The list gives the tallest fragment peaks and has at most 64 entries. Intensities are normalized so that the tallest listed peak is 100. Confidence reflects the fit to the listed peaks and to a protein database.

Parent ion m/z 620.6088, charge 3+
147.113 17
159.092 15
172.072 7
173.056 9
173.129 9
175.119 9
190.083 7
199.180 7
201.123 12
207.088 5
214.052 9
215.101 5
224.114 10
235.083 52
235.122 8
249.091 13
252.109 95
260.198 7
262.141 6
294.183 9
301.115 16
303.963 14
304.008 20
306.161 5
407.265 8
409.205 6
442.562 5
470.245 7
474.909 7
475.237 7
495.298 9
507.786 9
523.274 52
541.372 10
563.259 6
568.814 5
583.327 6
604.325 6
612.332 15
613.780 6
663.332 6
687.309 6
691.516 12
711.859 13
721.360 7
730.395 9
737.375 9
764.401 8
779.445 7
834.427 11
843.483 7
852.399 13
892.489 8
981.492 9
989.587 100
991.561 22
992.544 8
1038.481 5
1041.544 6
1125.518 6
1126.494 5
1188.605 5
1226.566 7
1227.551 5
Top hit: DGQWFTSWDDVPHNR
Probability correct: 0.99
Molecular formula: C83H110N24O26 | Precursor mass error: +1.2 ppm | Explained intensity: 20% | Backbone bonds with an ion: 10 of 14 | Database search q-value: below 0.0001 | Neutral mass: 1858.805 Da | Order taken from the database: D1-G2, D10-V11, P12-N14
Peak annotations:
| m/z | ion |
|---|---|
| 159.092 | Imm-W |
| 173.056 | b2 |
| 175.119 | y1 |
| 262.141 | y4²⁺ |
| 301.115 | b3 |
| 523.274 | y4 |
| 563.259 | y9²⁺ |
| 613.780 | y10²⁺ |
| 687.309 | y11²⁺ |
| 737.375 | y6 |
| 852.399 | y7 |
| 1038.481 | y8 |
| 1125.518 | y9 |
| 1226.566 | y10 |

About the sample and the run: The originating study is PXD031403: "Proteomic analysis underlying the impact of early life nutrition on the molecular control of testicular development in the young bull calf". organism=Bos taurus. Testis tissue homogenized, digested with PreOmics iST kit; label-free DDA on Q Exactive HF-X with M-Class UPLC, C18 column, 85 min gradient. Proteins were digested with trypsin. How were the ions fragmented? By HCD.